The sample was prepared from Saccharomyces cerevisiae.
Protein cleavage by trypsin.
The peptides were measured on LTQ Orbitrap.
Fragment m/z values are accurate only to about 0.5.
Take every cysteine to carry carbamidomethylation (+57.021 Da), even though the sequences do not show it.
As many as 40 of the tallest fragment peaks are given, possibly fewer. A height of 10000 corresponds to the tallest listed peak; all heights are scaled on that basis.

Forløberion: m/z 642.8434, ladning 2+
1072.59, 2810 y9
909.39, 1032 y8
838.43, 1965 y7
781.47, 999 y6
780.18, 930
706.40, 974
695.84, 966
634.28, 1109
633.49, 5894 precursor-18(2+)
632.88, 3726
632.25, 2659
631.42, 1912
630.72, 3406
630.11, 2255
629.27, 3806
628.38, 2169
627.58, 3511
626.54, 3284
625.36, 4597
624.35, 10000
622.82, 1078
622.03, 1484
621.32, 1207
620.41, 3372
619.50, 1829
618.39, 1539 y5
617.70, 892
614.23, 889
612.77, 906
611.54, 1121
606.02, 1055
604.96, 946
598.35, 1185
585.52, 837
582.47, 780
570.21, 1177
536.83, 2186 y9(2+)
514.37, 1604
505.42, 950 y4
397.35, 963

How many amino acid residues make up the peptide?
Residue count: 11.

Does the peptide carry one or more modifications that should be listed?
No, none.

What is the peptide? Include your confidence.
#1 VIYAGYLQMAR, near certain, 99%

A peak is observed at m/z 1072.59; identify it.
Peak at m/z 1072.59, assigned y9: the last 9 residues (YAGYLQMAR), charge 1+.

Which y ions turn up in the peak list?
y4, y5, y6, y7, y8 and y9.

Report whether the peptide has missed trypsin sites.
Missed sites: 0.

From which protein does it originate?
Probable dipeptidyl peptidase 3 (YOL057W, Q08225), residues 548 to 558.